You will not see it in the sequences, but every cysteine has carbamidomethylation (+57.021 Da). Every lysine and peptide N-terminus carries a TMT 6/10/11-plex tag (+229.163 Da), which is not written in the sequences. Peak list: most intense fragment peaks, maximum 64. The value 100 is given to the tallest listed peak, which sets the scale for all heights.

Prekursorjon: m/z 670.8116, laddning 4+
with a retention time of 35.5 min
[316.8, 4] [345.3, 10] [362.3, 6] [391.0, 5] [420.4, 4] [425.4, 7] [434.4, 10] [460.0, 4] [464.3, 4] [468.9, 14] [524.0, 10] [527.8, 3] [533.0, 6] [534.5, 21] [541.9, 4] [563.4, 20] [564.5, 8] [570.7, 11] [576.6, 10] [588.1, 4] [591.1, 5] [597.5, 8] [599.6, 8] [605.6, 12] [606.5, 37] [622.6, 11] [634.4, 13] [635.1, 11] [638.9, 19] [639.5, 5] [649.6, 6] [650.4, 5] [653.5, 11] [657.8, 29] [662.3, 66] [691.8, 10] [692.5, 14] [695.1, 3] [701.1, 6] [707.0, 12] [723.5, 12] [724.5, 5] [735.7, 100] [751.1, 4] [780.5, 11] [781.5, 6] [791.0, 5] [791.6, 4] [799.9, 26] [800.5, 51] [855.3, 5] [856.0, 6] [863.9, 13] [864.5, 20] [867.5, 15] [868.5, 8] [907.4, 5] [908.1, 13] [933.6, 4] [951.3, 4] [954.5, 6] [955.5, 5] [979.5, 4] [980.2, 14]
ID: FSVCGSSQESDSLPNSAHDRDR (99%)
Modified residues: only the fixed ones
Elemental formula: C105[13C]4H171N34[15N]O42S
Share of listed intensity explained: 44%
Bonds covered: 10 of 21
Protein: Fidgetin-like protein 1 (FIGNL1, Q6PIW4)
Position in protein: 151-172
Interpreted peaks: y13++ = 735.7, b9++ = 606.5, y14++ = 799.9, y9++ = 534.5, b3 = 563.4, b6 = 867.5, y11++ or y17+++ = 634.4, y15++ = 863.9, b4 = 723.5, y16+++ = 605.6, b5 = 780.5, y18+++ = 653.5, y15+++ = 576.6, y12++ = 691.8, b3 iso1 = 564.5, b6 iso1 = 868.5, b7 = 954.5, b5 iso1 = 781.5, b4 iso1 = 724.5, b7 iso1 = 955.5, b2 = 464.3

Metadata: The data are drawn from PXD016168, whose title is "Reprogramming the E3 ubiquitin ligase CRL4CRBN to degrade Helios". Sample organism: Homo sapiens. Experimental condition: run type: fraction series; strain: Jurkat; material: cells; health: T-cell acute lymphoblastic leukemia cell line; time: 4 hours; tmt channels: vehicle (DMSO) x3, ALV1 1 µM, ALV2 1 µM; fraction: 17. Protein digestion was performed with trypsin. Recorded with CID fragmentation (instrument: Orbitrap Fusion Lumos). MS2 resolution: low (0.5 m/z tolerance).